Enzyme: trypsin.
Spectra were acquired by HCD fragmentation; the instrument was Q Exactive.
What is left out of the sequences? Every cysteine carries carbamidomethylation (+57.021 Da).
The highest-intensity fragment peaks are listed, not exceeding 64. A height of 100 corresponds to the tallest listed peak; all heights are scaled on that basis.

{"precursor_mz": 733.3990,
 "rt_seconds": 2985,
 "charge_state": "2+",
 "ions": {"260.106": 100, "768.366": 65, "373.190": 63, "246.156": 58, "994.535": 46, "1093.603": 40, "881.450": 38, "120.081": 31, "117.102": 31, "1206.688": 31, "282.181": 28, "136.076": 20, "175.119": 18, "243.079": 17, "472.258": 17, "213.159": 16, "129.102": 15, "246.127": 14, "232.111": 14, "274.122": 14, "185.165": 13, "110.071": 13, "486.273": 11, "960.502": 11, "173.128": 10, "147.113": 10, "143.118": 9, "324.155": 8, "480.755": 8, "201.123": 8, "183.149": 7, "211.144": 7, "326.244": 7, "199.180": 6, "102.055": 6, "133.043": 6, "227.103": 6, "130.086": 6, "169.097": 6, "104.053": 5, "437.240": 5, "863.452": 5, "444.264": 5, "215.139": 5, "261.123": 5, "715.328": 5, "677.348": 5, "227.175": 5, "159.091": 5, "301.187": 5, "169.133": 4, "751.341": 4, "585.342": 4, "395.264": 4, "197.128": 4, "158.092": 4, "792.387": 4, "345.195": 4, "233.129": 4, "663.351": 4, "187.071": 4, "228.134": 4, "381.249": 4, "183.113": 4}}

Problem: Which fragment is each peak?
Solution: 260.106: b(2), 768.366: y(6), 373.190: b(3), 246.156: y(2), 994.535: y(8), 1093.603: y(9), 881.450: y(7), 120.081: F immonium, 1206.688: y(10), 136.076: Y immonium, 175.119: y(1), 472.258: b(4), 213.159: IV internal, 246.127: CI-28 internal, 232.111: a(2), 274.122: CI internal, 185.165: IV-28 internal, 486.273: CIVI internal, 183.149: LP-28 internal, 211.144: LP internal, 326.244: IVI internal, 199.180: IL-28 internal, 133.043: C(cam) immonium, 444.264: a(4), 261.123: PY internal, 227.175: IL internal, 751.341: y(6)-17, 585.342: b(5), 158.092: y(1)-17, 345.195: a(3), 233.129: PY-28 internal, 187.071: DA internal

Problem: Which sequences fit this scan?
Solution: VCIVILPYFDAR
P(correct): 0.99
Also possible: none close

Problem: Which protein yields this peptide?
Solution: Exonuclease SbcD (COPRO5265_0515, B5Y7X6, Coprothermobacter proteolyticus), residues 122 to 133.

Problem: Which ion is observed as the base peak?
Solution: The peak at m/z 260.106 is the ion b(2), which here means the first 2 residues (VC), charge 1+.